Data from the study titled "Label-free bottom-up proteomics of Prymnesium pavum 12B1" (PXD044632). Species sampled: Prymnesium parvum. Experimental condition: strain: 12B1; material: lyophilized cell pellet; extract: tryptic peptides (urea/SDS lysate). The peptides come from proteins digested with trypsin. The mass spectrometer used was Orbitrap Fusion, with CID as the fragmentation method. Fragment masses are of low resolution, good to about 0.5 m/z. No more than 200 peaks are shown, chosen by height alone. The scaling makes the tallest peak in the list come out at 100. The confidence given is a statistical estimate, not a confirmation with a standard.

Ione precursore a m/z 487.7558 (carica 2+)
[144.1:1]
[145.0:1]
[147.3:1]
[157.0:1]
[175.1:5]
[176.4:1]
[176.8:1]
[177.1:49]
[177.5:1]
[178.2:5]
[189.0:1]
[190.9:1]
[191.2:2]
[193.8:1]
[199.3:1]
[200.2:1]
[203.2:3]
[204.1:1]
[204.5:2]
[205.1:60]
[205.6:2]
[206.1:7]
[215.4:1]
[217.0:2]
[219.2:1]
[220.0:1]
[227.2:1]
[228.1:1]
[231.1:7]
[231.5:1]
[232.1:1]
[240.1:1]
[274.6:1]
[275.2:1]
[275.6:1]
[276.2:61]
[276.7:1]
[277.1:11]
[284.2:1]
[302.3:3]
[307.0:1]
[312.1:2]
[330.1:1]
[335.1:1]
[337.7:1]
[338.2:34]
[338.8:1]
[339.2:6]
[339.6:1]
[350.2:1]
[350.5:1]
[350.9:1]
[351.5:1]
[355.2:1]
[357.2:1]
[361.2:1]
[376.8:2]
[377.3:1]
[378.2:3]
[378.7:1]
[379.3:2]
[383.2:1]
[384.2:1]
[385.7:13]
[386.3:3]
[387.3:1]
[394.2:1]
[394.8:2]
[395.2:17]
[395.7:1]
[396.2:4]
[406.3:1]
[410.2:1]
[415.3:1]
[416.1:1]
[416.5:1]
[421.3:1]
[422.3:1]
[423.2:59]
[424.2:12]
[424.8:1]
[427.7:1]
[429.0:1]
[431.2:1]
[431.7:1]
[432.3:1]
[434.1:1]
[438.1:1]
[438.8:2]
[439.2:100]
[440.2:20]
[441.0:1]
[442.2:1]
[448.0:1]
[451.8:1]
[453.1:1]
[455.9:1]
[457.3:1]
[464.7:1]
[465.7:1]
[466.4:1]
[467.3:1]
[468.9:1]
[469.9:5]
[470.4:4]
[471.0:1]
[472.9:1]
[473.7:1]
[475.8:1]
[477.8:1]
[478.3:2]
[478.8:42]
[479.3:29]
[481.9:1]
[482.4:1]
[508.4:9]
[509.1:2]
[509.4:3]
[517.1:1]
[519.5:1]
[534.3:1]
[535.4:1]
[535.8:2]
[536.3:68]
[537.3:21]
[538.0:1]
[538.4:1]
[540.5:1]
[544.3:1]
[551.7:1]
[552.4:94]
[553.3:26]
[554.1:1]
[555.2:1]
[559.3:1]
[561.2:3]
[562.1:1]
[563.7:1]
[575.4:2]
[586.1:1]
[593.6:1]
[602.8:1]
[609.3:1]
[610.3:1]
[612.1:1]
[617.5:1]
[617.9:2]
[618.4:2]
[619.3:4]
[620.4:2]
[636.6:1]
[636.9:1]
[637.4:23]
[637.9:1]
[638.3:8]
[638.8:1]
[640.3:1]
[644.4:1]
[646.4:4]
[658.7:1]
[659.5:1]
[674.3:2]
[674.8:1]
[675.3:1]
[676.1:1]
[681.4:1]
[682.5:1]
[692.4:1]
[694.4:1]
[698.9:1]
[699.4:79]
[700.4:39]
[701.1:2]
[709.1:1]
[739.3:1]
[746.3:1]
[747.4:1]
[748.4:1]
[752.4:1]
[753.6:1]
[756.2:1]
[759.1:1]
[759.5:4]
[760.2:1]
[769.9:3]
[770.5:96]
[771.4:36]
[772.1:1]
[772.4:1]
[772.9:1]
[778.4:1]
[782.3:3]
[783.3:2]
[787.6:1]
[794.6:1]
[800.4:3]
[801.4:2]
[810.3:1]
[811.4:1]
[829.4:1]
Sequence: GFAFLTYR
Match probability: 99%
Mods: none
Calculated monoisotopic mass: 973.5022 Da
Precursor mass error: -5.2 ppm
Intensity explained: 81%
Protein: RRM domain-containing protein (AB1Y20_006606, A0AB34IZB2)
Position in protein: 54-61
Taxon: Prymnesium parvum
Observed mass: 973.497 Da
Peak annotations:
- 175.1: y1
- 177.1: a2
- 205.1: b2
- 276.2: b3
- 338.2: y2
- 385.7: y6(2+)
- 395.2: a4
- 423.2: b4
- 424.2: b4 M+1
- 439.2: y3
- 440.2: y3 M+1
- 478.8: parent-H2O(2+)
- 508.4: a5
- 536.3: b5
- 537.3: b5 M+1
- 552.4: y4
- 553.3: y4 M+1
- 619.3: b6-H2O
- 637.4: b6
- 699.4: y5
- 700.4: y5 M+1
- 770.5: y6
- 771.4: y6 M+1
- 782.3: b7-H2O
- 783.3: b7-H2O M+1
- 800.4: b7
- 801.4: b7 M+1